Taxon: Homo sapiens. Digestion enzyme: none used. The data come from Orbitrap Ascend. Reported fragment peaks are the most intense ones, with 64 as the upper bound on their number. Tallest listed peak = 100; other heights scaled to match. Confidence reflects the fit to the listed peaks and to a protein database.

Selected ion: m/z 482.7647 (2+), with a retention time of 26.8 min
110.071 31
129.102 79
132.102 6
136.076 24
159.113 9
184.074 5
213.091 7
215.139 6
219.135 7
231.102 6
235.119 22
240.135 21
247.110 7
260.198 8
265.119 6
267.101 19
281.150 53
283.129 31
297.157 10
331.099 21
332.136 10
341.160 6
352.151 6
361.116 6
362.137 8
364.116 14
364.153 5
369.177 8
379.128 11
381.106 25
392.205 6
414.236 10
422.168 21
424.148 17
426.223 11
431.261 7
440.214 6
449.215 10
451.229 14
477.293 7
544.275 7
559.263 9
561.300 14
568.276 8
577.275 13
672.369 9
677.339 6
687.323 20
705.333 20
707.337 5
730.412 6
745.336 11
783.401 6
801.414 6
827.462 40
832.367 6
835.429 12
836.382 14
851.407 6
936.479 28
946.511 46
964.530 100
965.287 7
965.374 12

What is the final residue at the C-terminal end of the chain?
Leucine or isoleucine, L/I.

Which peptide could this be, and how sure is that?
HPDVQQKL
Chance of being right: 0.99

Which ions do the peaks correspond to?
964.530  precursor
827.462  y7
110.071  immonium H
235.119  b2
705.333  b6
687.323  b6-H2O
577.275  b5
414.236  y7++
449.215  b4
332.136  b3-H2O
559.263  b5-H2O
260.198  y2
568.276  int PDVQQ
730.412  y6
132.102  y1
440.214  int PDVQ
677.339  a6

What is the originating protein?
Cytochrome P450 3A4 (CYP3A4, P08684), residues 324 to 331 (not unique: other genes encoding it, 2).